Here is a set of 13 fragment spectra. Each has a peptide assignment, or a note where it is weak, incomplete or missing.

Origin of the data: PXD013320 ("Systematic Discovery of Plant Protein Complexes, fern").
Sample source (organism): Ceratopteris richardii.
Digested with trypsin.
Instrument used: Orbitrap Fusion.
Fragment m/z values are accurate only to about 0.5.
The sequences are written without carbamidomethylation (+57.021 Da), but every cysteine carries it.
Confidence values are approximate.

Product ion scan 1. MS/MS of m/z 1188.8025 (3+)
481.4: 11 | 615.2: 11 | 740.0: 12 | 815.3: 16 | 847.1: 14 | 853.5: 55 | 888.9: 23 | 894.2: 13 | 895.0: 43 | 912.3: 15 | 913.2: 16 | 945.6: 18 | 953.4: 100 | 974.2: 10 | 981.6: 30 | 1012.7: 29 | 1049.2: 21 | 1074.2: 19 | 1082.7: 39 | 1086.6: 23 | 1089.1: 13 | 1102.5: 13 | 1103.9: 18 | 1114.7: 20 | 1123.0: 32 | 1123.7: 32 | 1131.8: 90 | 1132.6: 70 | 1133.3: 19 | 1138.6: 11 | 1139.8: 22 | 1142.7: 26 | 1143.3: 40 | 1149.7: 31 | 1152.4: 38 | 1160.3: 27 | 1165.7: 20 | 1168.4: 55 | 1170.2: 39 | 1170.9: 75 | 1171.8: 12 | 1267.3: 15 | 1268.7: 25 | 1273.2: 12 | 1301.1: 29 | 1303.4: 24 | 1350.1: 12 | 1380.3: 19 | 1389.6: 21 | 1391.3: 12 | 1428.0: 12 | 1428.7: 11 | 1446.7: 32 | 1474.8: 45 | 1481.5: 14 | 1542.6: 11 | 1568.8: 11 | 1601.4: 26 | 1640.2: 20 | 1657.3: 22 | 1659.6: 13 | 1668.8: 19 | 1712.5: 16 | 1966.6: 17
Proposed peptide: EAPEETEDESALGGGQGPPDDNDGEGDGEGSGGAM(+15.99)GR isolated at M+2 (90%)
Annotation:
- y10, 894.2
- y20++, 953.4
- y21++, 981.6
- y25++, 1131.8
- y28++, 1267.3
- b26-H2O++, 1268.7
- b29++, 1428.0
- y16, 1481.5
- y33++, 1568.8
- b35-H2O++, 1657.3

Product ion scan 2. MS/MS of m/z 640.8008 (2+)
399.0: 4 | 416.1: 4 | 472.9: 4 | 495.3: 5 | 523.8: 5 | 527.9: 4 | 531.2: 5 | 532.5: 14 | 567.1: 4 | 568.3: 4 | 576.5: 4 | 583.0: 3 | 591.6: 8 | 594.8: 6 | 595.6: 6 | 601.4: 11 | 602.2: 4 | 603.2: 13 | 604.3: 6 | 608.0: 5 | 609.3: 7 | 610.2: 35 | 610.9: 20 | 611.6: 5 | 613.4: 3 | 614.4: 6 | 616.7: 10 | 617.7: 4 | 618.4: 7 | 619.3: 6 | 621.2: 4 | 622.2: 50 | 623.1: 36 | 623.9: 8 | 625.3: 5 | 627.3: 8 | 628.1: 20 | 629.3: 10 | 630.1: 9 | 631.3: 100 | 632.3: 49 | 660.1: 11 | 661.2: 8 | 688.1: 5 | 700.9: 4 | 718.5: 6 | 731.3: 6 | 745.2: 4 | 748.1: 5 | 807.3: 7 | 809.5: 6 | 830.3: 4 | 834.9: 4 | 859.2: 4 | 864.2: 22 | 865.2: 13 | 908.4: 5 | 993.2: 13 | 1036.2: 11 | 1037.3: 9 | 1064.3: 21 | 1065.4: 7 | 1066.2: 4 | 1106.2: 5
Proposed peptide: TNAEGFEEQVR isolated at M+1 (99%)
Annotation:
- b4-NH3, 399.0
- b4, 416.1
- b5, 472.9
- y4, 531.2
- y9++, 532.5
- parent-H2O++, 631.3
- y5, 660.1
- y6, 807.3
- y7, 864.2
- y7 isotope, 865.2
- y8, 993.2
- y9, 1064.3
- y9 isotope, 1065.4

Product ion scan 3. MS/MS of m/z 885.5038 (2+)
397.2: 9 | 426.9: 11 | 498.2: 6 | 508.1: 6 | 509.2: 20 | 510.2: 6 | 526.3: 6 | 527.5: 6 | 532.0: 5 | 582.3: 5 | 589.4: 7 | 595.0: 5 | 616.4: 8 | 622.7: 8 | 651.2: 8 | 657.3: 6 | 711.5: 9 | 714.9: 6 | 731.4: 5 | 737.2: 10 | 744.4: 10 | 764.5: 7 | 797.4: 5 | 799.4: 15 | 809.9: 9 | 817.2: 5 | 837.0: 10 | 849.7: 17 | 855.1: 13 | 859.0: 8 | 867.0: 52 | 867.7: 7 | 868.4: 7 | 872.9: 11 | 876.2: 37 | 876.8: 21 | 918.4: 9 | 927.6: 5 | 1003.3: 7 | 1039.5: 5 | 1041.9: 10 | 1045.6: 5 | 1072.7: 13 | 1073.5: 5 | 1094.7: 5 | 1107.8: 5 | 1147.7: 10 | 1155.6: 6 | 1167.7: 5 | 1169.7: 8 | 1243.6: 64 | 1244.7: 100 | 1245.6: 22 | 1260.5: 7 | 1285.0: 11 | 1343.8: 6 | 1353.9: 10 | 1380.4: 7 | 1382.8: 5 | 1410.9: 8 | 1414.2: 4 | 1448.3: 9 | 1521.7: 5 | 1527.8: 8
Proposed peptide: QLANVPLDAPVYLSLR isolated at M+1 (25%)
Annotation:
- b4, 426.9
- a5, 498.2
- b5-NH3, 509.2
- b5-NH3 isotope, 510.2
- b5, 526.3
- y5, 651.2
- y14++, 764.5
- parent-H2O++, 876.2
- parent-NH3++, 876.8
- y8, 918.4
- y11, 1243.6
- y14, 1527.8

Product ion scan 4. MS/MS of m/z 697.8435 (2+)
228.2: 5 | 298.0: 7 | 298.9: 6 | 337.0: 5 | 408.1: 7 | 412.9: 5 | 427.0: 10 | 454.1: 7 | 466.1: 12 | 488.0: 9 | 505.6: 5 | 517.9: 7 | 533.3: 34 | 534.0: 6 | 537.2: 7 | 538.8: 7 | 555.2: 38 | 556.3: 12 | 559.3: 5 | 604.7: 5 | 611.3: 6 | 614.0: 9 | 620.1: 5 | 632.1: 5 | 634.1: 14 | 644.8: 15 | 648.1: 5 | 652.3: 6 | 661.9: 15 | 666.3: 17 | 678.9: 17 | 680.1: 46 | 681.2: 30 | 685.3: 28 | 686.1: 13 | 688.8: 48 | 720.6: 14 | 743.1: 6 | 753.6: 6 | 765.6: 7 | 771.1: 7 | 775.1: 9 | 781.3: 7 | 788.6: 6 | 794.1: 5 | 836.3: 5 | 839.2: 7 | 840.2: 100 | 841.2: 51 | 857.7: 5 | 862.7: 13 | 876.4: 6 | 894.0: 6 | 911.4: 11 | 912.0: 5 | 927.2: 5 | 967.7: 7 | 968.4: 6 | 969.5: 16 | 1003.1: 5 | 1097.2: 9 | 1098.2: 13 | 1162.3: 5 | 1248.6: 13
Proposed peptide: PAEEGAPPSPVESK (99%)
Annotation:
- b3, 298.0
- b4, 427.0
- b5-H2O, 466.1
- b6-H2O, 537.2
- b6, 555.2
- b6 isotope, 556.3
- y5, 559.3
- y12++, 614.0
- b7-H2O, 634.1
- b7, 652.3
- parent-H2O++, 688.8
- b9, 836.3
- y8, 840.2
- y8 isotope, 841.2
- y9, 911.4
- y10, 968.4
- y11, 1097.2
- b13, 1248.6

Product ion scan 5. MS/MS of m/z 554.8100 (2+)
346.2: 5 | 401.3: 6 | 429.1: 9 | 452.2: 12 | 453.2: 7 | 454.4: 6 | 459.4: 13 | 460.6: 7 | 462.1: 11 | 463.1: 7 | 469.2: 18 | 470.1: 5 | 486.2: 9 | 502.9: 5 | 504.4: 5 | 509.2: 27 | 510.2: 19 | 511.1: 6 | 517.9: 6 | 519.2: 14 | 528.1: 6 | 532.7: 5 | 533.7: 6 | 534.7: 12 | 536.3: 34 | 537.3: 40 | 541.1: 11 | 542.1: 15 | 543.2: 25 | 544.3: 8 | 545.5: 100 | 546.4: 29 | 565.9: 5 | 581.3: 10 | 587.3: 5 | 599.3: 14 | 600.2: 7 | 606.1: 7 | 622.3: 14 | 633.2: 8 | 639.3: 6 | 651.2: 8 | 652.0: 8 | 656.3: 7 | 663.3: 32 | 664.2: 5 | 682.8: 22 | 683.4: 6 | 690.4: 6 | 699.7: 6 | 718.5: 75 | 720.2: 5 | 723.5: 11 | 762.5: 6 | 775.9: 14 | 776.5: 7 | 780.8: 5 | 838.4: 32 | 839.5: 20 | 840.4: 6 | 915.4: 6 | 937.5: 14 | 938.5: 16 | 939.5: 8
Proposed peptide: GLVDTLGGFTK isolated at M+1 (99%)
Annotation:
- y4, 452.2
- y9++, 469.2
- b5, 486.2
- y5, 509.2
- parent-H2O++, 545.5
- b6-H2O, 581.3
- b6, 599.3
- b6 isotope, 600.2
- y6, 622.3
- b7, 656.3
- y7, 723.5
- y8, 838.4
- y8 isotope, 839.5
- y9, 937.5

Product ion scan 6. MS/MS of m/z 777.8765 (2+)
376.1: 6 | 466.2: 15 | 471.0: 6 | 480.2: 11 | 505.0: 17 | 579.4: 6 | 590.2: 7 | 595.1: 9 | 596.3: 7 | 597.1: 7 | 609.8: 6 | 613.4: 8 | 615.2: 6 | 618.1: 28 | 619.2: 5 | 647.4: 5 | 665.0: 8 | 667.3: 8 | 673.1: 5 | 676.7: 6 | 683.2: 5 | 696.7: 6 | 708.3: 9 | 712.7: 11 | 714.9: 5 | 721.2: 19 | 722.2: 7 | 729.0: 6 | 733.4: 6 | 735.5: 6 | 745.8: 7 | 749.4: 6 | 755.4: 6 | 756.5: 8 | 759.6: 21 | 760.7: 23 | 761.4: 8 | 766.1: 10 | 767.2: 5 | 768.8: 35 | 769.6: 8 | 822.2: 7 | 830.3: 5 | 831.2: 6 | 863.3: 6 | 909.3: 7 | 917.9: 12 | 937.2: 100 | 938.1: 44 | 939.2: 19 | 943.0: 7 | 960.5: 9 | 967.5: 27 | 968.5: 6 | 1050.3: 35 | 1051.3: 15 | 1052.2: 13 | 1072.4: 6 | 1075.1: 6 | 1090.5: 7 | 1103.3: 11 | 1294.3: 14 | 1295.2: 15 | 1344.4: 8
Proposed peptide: LFDEIN(+0.98)NLDYAAR (95%)
Annotation:
- b3, 376.1
- y4, 480.2
- b4, 505.0
- y5, 595.1
- b5, 618.1
- b5 isotope, 619.2
- y6, 708.3
- y12++, 721.2
- parent-H2O++, 768.8
- y7, 822.2
- b7-NH3, 830.3
- y8, 937.2
- y8 isotope, 938.1
- b8, 960.5
- y9, 1050.3
- y9 isotope, 1051.3
- y11, 1294.3

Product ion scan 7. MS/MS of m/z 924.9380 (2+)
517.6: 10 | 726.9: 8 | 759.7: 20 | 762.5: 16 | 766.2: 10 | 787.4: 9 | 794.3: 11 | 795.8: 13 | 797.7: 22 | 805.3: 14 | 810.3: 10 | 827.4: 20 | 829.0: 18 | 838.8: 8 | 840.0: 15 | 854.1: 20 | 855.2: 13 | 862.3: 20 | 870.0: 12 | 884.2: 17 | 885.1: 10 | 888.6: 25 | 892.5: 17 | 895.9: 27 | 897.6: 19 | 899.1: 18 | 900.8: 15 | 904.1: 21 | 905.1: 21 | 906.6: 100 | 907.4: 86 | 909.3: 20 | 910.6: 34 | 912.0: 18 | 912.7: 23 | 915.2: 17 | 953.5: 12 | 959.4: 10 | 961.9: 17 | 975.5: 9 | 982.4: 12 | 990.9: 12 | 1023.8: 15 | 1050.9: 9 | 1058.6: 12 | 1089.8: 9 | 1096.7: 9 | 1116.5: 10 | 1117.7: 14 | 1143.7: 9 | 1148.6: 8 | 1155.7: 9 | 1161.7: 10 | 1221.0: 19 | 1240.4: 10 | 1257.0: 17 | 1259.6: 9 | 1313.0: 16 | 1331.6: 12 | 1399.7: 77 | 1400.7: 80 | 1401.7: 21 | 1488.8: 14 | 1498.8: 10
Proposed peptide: SVYVPEGYVFVM(+15.99)GDNR isolated at M+1 (45%) / PYSTSGIVSLCESASYK (20%)
Another sequence also explains some of the peaks.
Annotation (first sequence):
- y8, 953.5
- y9, 1116.5
- y12, 1399.7
- y12 isotope, 1400.7
- y13, 1498.8

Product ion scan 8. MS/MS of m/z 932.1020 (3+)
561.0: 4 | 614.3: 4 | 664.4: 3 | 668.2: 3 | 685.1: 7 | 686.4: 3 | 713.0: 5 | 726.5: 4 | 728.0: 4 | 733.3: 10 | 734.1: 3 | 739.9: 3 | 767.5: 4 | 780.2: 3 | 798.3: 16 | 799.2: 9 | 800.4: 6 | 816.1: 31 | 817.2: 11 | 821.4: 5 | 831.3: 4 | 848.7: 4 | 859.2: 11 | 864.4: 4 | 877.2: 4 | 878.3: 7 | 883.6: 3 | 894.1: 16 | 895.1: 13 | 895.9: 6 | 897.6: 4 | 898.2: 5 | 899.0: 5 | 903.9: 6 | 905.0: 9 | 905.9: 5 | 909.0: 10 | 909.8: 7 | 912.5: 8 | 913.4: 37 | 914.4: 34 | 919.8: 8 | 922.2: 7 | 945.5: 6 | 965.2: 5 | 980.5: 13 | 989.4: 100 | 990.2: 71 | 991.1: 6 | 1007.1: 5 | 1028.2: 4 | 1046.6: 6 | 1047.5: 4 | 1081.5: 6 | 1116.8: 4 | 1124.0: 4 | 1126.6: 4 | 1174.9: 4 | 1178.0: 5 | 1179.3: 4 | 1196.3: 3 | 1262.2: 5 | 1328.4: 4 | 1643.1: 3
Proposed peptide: SLSGESAAIPATDQPASTSIQSDESSEK isolated at M+1 (90%)
Annotation:
- y14++, 733.3
- b9-H2O, 798.3
- b9-H2O isotope, 799.2
- b9, 816.1
- b9 isotope, 817.2
- y17++, 905.0
- y8, 909.0
- b10, 913.4
- y19-H2O++, 980.5
- y19++, 989.4
- y21++, 1081.5
- y22++, 1116.8
- b14, 1328.4

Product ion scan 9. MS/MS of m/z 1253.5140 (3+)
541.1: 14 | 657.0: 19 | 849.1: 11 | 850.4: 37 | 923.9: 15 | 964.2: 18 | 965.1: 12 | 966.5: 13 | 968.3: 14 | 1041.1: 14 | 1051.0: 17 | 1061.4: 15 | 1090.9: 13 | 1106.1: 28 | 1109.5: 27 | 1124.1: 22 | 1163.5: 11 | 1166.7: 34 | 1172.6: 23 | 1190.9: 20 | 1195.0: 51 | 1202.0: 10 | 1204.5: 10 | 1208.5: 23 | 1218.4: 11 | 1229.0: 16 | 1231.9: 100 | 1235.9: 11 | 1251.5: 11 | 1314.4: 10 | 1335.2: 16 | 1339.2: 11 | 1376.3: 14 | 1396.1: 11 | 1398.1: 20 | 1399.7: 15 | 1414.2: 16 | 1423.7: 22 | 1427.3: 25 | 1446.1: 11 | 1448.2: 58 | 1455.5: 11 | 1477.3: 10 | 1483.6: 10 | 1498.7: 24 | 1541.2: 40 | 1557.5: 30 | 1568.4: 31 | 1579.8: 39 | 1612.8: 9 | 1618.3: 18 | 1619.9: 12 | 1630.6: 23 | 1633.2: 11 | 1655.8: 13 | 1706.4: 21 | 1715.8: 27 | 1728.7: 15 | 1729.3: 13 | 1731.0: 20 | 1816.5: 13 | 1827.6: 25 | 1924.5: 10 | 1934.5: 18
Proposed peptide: unassigned

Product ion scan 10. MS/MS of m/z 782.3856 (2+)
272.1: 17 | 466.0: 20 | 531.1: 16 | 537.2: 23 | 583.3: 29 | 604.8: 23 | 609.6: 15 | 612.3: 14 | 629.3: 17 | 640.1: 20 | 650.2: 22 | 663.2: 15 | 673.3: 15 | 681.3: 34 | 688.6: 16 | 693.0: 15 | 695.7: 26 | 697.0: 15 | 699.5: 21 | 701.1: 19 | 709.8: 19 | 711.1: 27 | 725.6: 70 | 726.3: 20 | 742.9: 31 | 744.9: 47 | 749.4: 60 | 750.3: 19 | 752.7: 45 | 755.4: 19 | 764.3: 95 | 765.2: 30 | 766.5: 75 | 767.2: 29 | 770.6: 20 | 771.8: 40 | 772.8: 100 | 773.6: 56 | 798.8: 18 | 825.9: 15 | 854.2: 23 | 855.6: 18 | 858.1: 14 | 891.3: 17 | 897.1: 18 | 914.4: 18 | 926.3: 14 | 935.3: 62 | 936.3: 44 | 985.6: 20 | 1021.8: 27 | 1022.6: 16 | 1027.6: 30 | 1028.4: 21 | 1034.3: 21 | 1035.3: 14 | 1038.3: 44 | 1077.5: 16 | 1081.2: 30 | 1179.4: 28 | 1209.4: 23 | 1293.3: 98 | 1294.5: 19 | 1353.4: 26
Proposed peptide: NGQDN(+0.98)VSVVIADFGK (25%) / NGQ(+0.98)DNVSVVIADFGK (25%) / N(+0.98)GQDNVSVVIADFGK (5%)
The fragments leave the site open.
Annotation (first sequence):
- a3, 272.1
- y4, 466.0
- y5, 537.2
- b6-NH3, 612.3
- b6, 629.3
- y6, 650.2
- y13++, 697.0
- y14++, 725.6
- y7, 749.4
- y7 isotope, 750.3
- b9, 914.4
- y9, 935.3
- y9 isotope, 936.3
- b10, 1027.6
- y10, 1034.3
- y10 isotope, 1035.3

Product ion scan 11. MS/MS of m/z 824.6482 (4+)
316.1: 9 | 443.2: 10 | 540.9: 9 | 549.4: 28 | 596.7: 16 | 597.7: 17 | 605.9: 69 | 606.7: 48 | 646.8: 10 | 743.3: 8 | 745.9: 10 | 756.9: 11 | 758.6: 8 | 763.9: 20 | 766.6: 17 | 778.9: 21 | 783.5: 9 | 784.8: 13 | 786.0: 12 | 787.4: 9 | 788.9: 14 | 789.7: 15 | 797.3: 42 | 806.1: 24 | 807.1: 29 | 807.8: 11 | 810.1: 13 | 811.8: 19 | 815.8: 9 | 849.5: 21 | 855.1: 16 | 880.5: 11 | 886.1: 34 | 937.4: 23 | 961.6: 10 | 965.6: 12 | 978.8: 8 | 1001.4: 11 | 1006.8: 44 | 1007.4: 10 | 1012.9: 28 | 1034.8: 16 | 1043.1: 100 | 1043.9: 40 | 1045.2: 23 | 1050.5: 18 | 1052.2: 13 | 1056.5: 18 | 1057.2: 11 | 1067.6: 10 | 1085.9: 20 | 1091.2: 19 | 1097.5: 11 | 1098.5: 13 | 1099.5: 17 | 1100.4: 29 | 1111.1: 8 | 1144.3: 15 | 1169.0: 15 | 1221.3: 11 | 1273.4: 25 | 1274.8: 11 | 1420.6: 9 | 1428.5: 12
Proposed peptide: KTEYVEPLTQGQEHESLDIPDHTEEELK isolated at M+1 (80%)
Annotation:
- y9++, 549.4
- y10++, 605.9
- b18++, 1043.1
- y27+++, 1056.5
- y9, 1097.5
- b19++, 1099.5
- y22++, 1273.4

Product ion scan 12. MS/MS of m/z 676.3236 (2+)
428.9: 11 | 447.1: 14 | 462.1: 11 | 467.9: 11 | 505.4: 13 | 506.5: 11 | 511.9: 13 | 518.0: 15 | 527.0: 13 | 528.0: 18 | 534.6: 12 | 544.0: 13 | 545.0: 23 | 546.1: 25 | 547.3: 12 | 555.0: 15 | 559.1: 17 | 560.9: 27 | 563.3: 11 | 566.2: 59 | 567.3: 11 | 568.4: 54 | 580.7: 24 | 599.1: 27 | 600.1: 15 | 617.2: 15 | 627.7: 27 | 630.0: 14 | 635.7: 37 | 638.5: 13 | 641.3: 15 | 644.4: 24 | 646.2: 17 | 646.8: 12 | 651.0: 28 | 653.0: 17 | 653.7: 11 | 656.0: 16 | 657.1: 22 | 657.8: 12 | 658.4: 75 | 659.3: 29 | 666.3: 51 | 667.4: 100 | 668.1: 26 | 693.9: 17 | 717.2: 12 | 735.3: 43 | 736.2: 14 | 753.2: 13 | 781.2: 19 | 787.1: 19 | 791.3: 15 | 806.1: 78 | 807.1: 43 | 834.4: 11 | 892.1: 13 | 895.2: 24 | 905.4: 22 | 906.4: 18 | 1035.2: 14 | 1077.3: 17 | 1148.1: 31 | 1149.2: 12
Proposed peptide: SETEVAN(+0.98)GM(+15.99)VLGK (95%)
Annotation:
- b4, 447.1
- b5, 546.1
- y5, 563.3
- y11++, 568.4
- b6, 617.2
- parent-H2O++, 667.4
- y7, 735.3
- y7 isotope, 736.2
- y8, 806.1
- y8 isotope, 807.1
- y9, 905.4

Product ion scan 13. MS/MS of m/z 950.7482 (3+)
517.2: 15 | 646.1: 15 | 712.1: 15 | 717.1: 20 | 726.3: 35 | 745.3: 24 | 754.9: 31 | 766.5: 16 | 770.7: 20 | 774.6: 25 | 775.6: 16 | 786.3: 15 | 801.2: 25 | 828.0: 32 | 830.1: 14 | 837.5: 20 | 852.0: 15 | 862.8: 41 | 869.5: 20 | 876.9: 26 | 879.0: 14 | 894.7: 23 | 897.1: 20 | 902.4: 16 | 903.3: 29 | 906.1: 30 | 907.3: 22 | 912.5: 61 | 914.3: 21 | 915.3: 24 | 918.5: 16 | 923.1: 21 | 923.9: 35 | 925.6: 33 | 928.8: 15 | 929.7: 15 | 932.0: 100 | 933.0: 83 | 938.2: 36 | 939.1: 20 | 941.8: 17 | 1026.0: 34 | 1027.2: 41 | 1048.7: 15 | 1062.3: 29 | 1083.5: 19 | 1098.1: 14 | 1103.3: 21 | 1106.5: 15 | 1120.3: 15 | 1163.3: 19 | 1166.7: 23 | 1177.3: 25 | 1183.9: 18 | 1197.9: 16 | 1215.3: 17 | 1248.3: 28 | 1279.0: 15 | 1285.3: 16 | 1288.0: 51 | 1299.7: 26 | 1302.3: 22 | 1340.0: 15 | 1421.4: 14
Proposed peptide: ETEHEESLAFEQGNADDTEAELQEK isolated at M+1 (65%)
Annotation:
- y4, 517.2
- y5, 646.1
- y6, 717.1
- b6, 754.9
- b14++, 801.2
- y16++, 912.5
- y9, 1062.3
- b21++, 1166.7
- y10, 1177.3
- y11, 1248.3
- b11, 1302.3